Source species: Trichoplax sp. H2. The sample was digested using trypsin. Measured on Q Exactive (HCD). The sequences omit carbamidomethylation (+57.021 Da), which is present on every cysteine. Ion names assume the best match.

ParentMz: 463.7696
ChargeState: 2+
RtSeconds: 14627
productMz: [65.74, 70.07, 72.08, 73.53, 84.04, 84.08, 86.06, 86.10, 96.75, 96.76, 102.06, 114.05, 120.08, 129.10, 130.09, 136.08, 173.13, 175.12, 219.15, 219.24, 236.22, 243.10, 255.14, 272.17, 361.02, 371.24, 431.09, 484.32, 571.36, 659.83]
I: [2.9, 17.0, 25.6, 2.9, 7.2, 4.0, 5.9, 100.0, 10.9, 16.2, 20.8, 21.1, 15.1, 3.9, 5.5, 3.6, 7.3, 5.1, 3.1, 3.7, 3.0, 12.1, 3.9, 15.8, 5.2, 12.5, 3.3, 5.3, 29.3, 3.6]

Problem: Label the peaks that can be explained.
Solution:
70.07: P immonium
72.08: V immonium
84.04: E-H2O immonium
86.06: a1
86.10: L/I immonium
102.06: E immonium
114.05: b1
175.12: y1
243.10: b2
255.14: y2-NH3
272.17: y2
371.24: y3
484.32: y4
571.36: y5

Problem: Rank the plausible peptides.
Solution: (+42.01)-AEISLVPR
Conf.: 99%
Other possibilities: n/a

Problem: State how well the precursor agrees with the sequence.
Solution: Calculated m/z 463.7689 implies an error of +1.5 ppm.